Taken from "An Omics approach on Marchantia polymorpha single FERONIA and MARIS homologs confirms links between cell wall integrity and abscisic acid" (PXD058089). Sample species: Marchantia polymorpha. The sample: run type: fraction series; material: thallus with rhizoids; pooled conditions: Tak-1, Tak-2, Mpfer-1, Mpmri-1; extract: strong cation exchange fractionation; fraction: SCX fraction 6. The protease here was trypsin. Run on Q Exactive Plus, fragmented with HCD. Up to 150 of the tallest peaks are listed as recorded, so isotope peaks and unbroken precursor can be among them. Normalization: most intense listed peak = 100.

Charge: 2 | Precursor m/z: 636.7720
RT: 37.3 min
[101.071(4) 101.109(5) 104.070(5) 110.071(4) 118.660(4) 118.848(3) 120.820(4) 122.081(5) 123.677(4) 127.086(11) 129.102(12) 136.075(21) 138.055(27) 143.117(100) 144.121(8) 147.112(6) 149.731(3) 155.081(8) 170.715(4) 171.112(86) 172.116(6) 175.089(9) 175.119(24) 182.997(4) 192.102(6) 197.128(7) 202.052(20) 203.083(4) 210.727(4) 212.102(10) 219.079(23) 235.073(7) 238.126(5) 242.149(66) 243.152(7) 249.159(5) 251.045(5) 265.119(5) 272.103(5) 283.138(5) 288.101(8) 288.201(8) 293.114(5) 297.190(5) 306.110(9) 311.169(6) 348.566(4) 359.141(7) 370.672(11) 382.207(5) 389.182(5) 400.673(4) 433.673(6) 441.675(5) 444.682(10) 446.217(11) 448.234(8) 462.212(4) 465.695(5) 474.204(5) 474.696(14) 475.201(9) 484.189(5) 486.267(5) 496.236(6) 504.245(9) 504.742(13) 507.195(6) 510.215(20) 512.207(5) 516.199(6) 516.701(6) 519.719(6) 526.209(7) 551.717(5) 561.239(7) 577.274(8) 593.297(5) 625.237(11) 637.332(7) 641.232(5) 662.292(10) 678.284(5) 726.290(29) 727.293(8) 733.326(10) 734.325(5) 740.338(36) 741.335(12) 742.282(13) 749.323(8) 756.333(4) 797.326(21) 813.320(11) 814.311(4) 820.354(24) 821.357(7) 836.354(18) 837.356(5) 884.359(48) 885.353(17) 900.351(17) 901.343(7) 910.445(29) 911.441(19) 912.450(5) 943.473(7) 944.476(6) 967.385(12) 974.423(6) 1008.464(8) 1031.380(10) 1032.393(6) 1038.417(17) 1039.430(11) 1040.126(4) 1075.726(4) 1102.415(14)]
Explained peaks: y1 175.119; y4 510.215; y5 625.237; y6 726.290; y7 797.326; y8 884.359; y9 1031.380; y9++ 516.199; y10 1102.415; y10++ 551.717; b2 171.112; b3 242.149; b4 389.182; b9 820.354; b10 967.385; y4-CH4SO 446.217; y5-CH4SO 561.239; y6-CH4SO 662.292; y7-CH4SO 733.326; y8-H2O++ 433.673; y9-H2O++ 507.195; y10-CH4SO++ 519.719; a2 143.117; internal AM[Oxidation] 219.079; internal M[Oxidation]S 235.073; internal AM[Oxidation]S-H2O 288.101; internal AM[Oxidation]S 306.110; a2 isotope 144.121; b2 isotope 172.116; b3 isotope 243.152; y9++ isotope 516.701; y6 isotope 727.293; y7-CH4SO isotope 734.325; b9 isotope 821.357
Candidates: {"AVAM[Oxidation]SATDGM[Oxidation]MR": "55%", "AVAM[Oxidation]SATDGMM[Oxidation]R": "40%"}
Too few site-determining ions to place the modification firmly.
Source protein: ATP synthase subunit beta, chloroplastic (atpB, P06284)
Residues: 74-85